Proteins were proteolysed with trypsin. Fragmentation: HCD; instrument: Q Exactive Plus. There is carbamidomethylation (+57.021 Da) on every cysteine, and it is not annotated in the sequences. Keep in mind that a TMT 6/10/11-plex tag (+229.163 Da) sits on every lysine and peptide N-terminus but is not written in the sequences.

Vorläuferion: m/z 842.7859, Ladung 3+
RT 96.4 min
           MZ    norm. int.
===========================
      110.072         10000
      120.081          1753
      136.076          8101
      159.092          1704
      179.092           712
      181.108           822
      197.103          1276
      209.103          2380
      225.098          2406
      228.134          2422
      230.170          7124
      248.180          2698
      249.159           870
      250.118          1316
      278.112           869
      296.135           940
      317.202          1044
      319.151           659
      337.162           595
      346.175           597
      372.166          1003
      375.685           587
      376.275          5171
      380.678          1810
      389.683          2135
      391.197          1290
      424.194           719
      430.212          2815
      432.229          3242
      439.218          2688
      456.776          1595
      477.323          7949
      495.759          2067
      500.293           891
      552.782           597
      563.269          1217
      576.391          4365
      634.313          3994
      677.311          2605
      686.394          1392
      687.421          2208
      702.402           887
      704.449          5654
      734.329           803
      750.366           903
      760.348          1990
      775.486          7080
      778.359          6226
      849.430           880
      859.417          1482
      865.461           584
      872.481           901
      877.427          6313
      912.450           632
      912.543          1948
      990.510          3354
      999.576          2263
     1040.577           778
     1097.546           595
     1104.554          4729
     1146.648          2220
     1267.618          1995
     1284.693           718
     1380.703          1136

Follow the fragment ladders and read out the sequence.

In neutral form, the 3+ precursor at m/z 842.7859 has a mass of 2525.336 Da.

y series, C-terminal end first, starting from the mass of water plus a proton (19.018):
y1 376.275: +357.257 = K(+229.16)
y2 477.323: +101.048 = T
y3 576.391: +99.068 = V
y4 704.449: +128.058 = Q
y5 775.486: +71.037 = A
y6 912.543: +137.057 = H
y7 999.576: +87.033 = S
y8 1146.648: +147.072 = F
What remains between the final y ion and the whole peptide (MH+)? 1379.70 = an unread stretch

b ladder, starting at 1.007 for a proton, read from the N-terminus:
b1 317.202: +316.195 = S with the terminal +229.16
b2 432.229: +115.027 = D
b3 563.269: +131.040 = M
b4 677.311: +114.042 = N
b5 778.359: +101.048 = T
b6 877.427: +99.068 = V
b7 990.510: +113.083 = L/I
b8 1104.554: +114.044 = N
b9 1267.618: +163.064 = Y
b10 1380.703: +113.085 = L/I

Spectrum assigned to SDMNTVLNYIFSHAQVTK (calc. 2525.335 Da). Telling L from I takes more than these masses.

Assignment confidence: almost certain
Annotation: 376.275 [y1], 477.323 [y2], 576.391 [y3], 704.449 [y4], 775.486 [y5], 912.543 [y6], 456.776 [y6 2+], 999.576 [y7], 500.293 [y7 2+], 1146.648 [y8], 317.202 [b1], 432.229 [b2], 563.269 [b3], 677.311 [b4], 778.359 [b5], 877.427 [b6], 990.510 [b7], 1104.554 [b8], 1267.618 [b9], 1380.703 [b10], 687.421 [y4-NH3], 760.348 [b5-H2O], 859.417 [b6-H2O], 750.366 [a5], 849.430 [a6], 181.108 [HA-CO internal], 197.103 [SH-CO internal], 209.103 [HA internal], 225.098 [SH internal], 228.134 [LN internal], 250.118 [NY-CO internal], 278.112 [NY internal], 296.135 [SHA internal], 337.162 [HAQ internal], 372.166 [FSH internal], 391.197 [LNY internal], 424.194 [SHAQ internal], 110.072 [H immonium], 120.081 [F immonium], 136.076 [Y immonium], 230.170 [cleaved tag]